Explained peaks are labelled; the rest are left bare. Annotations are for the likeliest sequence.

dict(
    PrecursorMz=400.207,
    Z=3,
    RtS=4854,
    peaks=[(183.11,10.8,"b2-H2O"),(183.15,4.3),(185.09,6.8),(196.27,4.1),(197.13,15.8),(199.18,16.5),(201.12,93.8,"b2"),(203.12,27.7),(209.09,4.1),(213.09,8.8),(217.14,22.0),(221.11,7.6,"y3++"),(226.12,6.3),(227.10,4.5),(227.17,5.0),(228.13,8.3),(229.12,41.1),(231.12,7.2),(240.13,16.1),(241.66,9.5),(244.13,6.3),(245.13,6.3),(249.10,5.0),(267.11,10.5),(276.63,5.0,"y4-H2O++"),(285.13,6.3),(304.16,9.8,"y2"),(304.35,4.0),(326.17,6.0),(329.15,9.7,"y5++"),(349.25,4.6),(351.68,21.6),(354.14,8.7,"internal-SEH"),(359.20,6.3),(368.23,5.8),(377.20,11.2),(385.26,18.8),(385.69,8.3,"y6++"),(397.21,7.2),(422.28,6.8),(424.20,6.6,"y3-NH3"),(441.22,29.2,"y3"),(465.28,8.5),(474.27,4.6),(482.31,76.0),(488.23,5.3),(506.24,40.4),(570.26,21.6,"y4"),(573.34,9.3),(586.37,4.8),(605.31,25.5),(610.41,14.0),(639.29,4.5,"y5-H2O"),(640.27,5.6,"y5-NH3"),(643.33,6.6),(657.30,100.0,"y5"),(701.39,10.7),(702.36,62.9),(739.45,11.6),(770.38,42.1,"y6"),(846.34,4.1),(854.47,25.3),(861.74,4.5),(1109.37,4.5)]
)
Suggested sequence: SLDLISEHER
Probability: 99%
Formula: C50H83N15O19
Intensity explained: 36%
From protein: Uncharacterized protein (CT0398, Q8KFC9)
Residues: 152-161
Order not shown by the fragments: S1-L2, D3-L4, E9-R10

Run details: This sample is of Chlorobaculum tepidum TLS origin. The sample: material: whole cell lysate; time: 40 hours post incubation. Proteins were cut into peptides with trypsin. The fragmentation method was HCD.